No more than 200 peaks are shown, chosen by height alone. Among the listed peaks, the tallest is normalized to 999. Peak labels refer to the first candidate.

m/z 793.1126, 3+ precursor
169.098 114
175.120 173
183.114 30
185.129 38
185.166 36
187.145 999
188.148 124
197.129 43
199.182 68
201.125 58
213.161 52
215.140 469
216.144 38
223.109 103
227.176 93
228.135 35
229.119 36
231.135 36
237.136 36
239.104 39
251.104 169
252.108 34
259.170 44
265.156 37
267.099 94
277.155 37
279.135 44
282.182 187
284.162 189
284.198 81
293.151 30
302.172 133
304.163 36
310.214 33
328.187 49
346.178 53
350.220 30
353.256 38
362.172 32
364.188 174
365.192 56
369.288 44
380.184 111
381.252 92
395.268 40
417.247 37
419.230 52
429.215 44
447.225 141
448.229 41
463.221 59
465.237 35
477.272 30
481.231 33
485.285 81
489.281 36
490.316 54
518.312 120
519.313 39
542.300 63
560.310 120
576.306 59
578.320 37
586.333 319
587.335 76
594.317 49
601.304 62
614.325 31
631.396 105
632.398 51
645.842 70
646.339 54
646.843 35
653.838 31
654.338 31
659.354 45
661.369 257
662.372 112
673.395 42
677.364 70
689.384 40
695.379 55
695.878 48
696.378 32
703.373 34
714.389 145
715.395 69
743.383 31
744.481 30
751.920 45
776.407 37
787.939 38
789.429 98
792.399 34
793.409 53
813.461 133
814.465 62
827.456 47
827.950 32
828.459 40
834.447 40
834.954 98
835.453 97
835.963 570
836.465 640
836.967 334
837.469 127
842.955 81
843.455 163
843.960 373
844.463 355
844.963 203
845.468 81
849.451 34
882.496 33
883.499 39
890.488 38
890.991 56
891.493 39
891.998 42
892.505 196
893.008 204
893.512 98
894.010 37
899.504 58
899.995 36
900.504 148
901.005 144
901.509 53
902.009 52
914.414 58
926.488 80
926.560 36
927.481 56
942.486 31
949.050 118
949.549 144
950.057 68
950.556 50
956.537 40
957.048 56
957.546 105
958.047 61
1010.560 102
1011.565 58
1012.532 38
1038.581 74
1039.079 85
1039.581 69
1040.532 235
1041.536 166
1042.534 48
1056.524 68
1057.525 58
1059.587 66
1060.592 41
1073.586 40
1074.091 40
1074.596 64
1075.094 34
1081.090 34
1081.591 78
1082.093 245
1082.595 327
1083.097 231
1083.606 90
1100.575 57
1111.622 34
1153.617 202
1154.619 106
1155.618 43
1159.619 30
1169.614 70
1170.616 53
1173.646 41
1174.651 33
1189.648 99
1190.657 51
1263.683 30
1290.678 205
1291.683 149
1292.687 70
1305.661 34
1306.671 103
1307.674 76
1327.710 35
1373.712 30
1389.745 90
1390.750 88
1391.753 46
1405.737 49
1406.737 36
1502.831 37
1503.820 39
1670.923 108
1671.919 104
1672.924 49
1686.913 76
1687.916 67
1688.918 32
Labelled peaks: 175.120 -> y1 +R, 304.163 -> y2 +E, 417.247 -> y3 +L, 661.369 -> y5 +PF, 789.429 -> y6 +Q, 926.488 -> y7 +H, 1040.532 -> y8 +N, 1153.617 -> y9 +I, 1290.678 -> y10 +H, 645.842 -> y10++, 1389.745 -> y11 +V, 695.379 -> y11++, 1502.831 -> y12 +I, 751.920 -> y12++, 1686.913 -> y14 +P(ox)A, 843.960 -> y14++, 900.504 -> y15++ +L, 957.048 -> y16++ +L, 1038.581 -> y17++ +Y, 1082.093 -> y18++ +S, 215.140 -> b2 +TL, 302.172 -> b3 +S, 465.237 -> b4 +Y, 578.320 -> b5 +L, 834.954 -> y14-H2O++, 1073.586 -> y18-NH3++, 197.129 -> b2-H2O, 284.162 -> b3-H2O, 447.225 -> b4-H2O, 560.310 -> b5-H2O, 673.395 -> b6-H2O, 187.145 -> a2, 183.114 -> int LS-H2O, 185.129 -> int AI, 185.166 -> int IV-CO, 199.182 -> int LL-CO, 201.125 -> int LS, 213.161 -> int IV, 223.109 -> int SY-CO, 227.176 -> int LL, 228.135 -> int IN, 237.136 -> int VH, 251.104 -> int SY, 277.155 -> int YL, 284.198 -> int AIV, 346.178 -> int LSY-H2O, 350.220 -> int IVH, 364.188 -> int LSY, 365.192 -> int HIN, 477.272 -> int LSYL, 188.148 -> a2 isotope, 216.144 -> b2 isotope, 252.108 -> int SY isotope, 448.229 -> b4-H2O isotope, 646.339 -> y10++ isotope, 646.843 -> y10++ 2nd isotope, 662.372 -> y5 isotope, 695.878 -> y11++ isotope, 696.378 -> y11++ 2nd isotope, 835.453 -> y14-H2O++ isotope, 844.463 -> y14++ isotope, 844.963 -> y14++ 2nd isotope, 845.468 -> y14++ 3rd isotope, 901.005 -> y15++ isotope, 901.509 -> y15++ 2nd isotope, 902.009 -> y15++ 3rd isotope, 957.546 -> y16++ isotope, 958.047 -> y16++ 2nd isotope, 1039.079 -> y17++ isotope, 1039.581 -> y17++ 2nd isotope, 1041.536 -> y8 isotope, 1042.534 -> y8 2nd isotope, 1074.091 -> y18-NH3++ isotope, 1074.596 -> y18-NH3++ 2nd isotope, 1075.094 -> y18-NH3++ 3rd isotope, 1082.595 -> y18++ isotope, 1083.097 -> y18++ 2nd isotope, 1083.606 -> y18++ 3rd isotope, 1154.619 -> y9 isotope, 1155.618 -> y9 2nd isotope, 1291.683 -> y10 isotope, 1292.687 -> y10 2nd isotope, 1390.750 -> y11 isotope, 1391.753 -> y11 2nd isotope, 1687.916 -> y14 isotope, 1688.918 -> y14 2nd isotope
Matches: {"TLSYLLP(ox)AIVHINHQPFLER": "70%"}
Neutral mass: 2376.316 Da

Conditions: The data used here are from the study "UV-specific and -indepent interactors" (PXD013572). Sampled organism(s): Homo sapiens. Recorded for this sample: strain: U2OS Flp-In/T-REx; material: cells, chromatin-enriched fraction; treatment: UV-C irradiation; dose: 20 J/m2; time: 1 h after UV; medium: DMEM with 10% fetal bovine serum. Enzyme: trypsin. The peptide ions were fragmented by HCD; the mass spectrometer was Q Exactive.